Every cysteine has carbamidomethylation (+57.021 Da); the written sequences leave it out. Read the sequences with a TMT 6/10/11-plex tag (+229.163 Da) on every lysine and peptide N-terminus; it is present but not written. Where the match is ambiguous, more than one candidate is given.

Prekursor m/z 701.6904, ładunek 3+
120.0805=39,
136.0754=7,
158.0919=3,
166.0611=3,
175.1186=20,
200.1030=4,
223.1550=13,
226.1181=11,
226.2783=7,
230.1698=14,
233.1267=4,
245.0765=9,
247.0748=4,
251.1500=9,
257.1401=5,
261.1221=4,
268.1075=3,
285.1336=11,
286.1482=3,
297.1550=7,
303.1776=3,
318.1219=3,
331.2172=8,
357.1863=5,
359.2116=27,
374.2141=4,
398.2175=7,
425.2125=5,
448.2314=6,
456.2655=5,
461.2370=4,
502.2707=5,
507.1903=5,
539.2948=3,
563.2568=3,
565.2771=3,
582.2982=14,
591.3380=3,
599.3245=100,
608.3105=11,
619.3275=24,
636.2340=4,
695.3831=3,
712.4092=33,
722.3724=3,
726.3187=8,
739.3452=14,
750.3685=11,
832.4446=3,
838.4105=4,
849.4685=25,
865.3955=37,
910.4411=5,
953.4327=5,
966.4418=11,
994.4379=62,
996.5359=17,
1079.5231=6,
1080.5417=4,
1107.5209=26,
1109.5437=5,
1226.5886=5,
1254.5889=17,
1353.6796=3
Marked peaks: y1 (175.1186); y2 (303.1776); y3 (374.2141); y4 (502.2707); y5 (599.3245); y6 (712.4092); y7 (849.4685); y8 (996.5359); y11 (1353.6796); b1 (359.2116); b2 (456.2655); b3 (619.3275); b4 (750.3685); b5 (865.3955); b6 (994.4379); b7 (1107.5209); b8 (1254.5889); y1-NH3 (158.0919); y2-NH3 (286.1482); y3-NH3 (357.1863); y5-NH3 (582.2982); y6-NH3 (695.3831); y7-NH3 (832.4446); a1 (331.2172); a3 (591.3380); a4 (722.3724); a6 (966.4418); a7 (1079.5231); a8 (1226.5886); int(QA) (200.1030); int(HL-CO) (223.1550); int(PQ) (226.1181); int(PY-CO) (233.1267); int(DE) (245.0765); int(MD) (247.0748); int(HL) (251.1500); int(FH-CO) (257.1401); int(PY) (261.1221); int(FH) (285.1336); int(PQA) (297.1550); int(IFH) (398.2175); int(PQAQ) (425.2125); int(PYMD) (507.1903); int(PYMDE) (636.2340); F immonium (120.0805); Y immonium (136.0754); intact tag (230.1698)
Proposed peptide: EPYMDEIFHLPQAQR, probability 99%
Modified residues: only the fixed ones; Formula: C92[13C]4H144N23[15N]O27S; Backbone bonds with an ion: 14 of 14; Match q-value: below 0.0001; Measured neutral mass: 2102.049 Da; Residues whose order the peaks leave open: none

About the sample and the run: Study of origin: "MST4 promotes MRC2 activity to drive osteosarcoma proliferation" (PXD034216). Organism(s): Homo sapiens. Protease used: trypsin. These are HCD spectra acquired on Orbitrap Fusion.